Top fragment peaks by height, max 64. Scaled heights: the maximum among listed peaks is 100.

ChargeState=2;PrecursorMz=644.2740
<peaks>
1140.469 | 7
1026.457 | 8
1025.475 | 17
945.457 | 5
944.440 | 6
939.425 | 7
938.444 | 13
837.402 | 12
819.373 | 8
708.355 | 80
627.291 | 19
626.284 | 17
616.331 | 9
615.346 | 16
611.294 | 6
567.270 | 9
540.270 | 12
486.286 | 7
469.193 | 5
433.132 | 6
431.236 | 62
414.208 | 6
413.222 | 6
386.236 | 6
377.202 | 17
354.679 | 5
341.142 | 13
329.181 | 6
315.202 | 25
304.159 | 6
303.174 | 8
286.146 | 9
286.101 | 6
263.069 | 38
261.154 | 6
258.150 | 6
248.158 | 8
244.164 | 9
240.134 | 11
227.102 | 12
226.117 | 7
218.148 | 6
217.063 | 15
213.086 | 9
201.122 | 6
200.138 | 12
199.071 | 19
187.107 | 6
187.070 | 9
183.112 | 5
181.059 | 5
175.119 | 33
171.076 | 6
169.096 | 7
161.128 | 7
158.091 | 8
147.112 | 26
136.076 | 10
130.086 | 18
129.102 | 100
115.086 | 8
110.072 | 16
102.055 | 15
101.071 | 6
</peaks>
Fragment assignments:
- y1-H2O, 129.10
- y6, 708.36
- b2, 263.07
- y1, 147.11
- b2-CH4SO, 199.07
- y1-NH3, 130.09
- y3, 377.20
- y9, 1025.48
- Imm-E, 102.06
- y8, 938.44
- y7, 837.40
- y4, 540.27
- Imm-Y, 136.08
- b3-CH4SO, 286.10
- y6^2, 354.68
Top candidate: M[Oxidation]DSTEPAYSE[Methyl]K
Match confidence: 85%
Could also be: -
Error: -0.2 ppm; From protein: Elongation factor 1-alpha 2 (EEF1A2, Q05639); Position in protein: 155-165; Protein's organism: Homo sapiens; Order not shown by the fragments: M1-D2, P6-A7, S9-E10

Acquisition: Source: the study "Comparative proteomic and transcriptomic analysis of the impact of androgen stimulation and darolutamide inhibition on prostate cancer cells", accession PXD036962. Organism of origin: Homo sapiens. Enzyme: trypsin. Run on Q Exactive Plus, fragmented with HCD.